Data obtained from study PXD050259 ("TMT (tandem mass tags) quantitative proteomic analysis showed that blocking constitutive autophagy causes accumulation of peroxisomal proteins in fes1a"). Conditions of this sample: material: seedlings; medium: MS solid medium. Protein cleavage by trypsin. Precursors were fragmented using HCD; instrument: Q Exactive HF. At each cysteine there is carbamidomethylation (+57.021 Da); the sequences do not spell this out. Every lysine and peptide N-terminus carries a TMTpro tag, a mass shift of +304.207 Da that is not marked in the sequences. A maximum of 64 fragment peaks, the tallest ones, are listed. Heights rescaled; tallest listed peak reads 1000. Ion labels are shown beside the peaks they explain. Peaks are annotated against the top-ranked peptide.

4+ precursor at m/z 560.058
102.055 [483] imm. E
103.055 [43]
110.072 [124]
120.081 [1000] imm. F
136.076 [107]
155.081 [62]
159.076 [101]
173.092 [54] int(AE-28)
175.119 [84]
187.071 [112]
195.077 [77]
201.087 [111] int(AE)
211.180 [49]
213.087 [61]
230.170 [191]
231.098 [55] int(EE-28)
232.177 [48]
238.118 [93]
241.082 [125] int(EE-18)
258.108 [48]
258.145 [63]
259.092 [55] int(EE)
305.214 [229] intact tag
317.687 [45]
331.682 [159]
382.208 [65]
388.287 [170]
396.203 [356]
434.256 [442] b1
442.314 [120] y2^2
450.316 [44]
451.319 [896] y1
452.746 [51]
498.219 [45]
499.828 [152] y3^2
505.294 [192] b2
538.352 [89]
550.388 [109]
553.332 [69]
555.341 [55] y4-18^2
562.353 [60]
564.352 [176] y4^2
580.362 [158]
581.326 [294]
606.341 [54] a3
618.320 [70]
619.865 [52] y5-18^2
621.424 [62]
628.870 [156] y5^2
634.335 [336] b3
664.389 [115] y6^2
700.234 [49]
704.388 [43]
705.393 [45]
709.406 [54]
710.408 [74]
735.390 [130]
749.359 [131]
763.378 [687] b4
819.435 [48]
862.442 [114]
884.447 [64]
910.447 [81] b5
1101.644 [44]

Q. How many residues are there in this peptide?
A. Number of residues: 11.

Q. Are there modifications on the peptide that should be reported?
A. No, nothing to report.

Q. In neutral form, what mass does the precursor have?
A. The m/z less the proton mass (1.00728), all multiplied by 4, is 2236.203 Da.

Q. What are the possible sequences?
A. EAEEFAEEDKK
Confidence in the match: very high

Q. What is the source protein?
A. Heat shock 70 kDa protein BIP1 (BIP1, Q9LKR3), residues 552 to 562; it is shared, with other genes numbering 4.